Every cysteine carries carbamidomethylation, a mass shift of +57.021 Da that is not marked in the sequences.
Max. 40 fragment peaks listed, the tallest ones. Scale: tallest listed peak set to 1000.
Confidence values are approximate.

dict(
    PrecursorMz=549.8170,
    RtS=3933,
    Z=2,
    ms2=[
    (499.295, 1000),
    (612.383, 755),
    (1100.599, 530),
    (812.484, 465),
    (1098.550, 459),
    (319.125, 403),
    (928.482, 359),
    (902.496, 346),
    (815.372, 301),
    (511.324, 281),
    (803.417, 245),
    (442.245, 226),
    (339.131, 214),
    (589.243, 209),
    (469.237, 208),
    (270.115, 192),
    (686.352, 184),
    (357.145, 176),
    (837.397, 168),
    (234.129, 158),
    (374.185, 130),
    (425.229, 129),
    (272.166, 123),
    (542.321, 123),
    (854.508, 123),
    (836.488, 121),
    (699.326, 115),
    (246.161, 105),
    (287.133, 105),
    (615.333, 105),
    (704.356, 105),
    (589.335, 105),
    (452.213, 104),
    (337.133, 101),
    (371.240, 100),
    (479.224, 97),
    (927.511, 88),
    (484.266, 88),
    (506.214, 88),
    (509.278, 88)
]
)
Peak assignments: 499.295 (b5); 612.383 (b6); 272.166 (b3); 484.266 (y9-H2O 2+)
First choice: LASVQIPSQR
Estimated confidence: very weak
Competing matches: RICLGRPAR, very weak
The fragments do not clearly separate these candidates.
Measured neutral mass: 1097.619 Da

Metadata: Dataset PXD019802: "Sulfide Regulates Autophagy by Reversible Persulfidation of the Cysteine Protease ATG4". Species of origin: Arabidopsis thaliana. Protease: trypsin. Which instrument? TripleTOF 5600.